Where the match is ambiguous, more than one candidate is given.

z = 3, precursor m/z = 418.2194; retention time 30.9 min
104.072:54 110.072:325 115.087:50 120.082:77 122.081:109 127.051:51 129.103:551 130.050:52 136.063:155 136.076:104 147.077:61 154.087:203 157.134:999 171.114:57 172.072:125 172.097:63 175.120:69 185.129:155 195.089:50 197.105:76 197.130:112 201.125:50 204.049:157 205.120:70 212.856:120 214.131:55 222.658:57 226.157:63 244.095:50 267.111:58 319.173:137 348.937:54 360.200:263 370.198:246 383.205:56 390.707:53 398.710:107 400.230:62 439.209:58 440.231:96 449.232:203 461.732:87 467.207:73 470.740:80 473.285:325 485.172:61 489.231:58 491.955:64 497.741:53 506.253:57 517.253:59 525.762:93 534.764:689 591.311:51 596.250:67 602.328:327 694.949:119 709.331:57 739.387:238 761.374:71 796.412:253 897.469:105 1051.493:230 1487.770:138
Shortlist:
1) ALGNTGHEIGRQ | 0.99
Chemical formula: C51H85N19O18
Theoretical neutral mass: 1251.6320 Da
Intensity explained: 58%
Backbone bonds with an ion: 10 of 11
Fragment ions: 157.134 a2, 534.764 y10++, 602.328 y5, 473.285 y4, 110.072 imm. H, 360.200 y3, 796.412 y7, 370.198 y6++, 739.387 y6, 1051.493 y10-NH3, 449.232 y8++, 185.129 b2, 172.072 internal GN, 398.710 y7++, 440.231 y8-H2O++, 525.762 y10-H2O++, 147.077 y1, 267.111 internal HE, 506.253 y9++, 171.114 internal LG, 214.131 internal GR, 497.741 y9-NH3++, 130.050 y1-NH3, 591.311 y11++, 195.089 internal GH

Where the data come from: The sample is from Homo sapiens. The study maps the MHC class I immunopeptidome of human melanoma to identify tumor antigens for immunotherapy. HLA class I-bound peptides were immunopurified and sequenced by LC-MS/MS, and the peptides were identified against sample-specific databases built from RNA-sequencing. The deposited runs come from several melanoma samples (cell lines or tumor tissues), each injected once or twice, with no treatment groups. Experimental condition: extract: MHC class I immunoprecipitated peptides. Digestion: none; peptides measured without protease treatment. Spectrometer: orbitrap.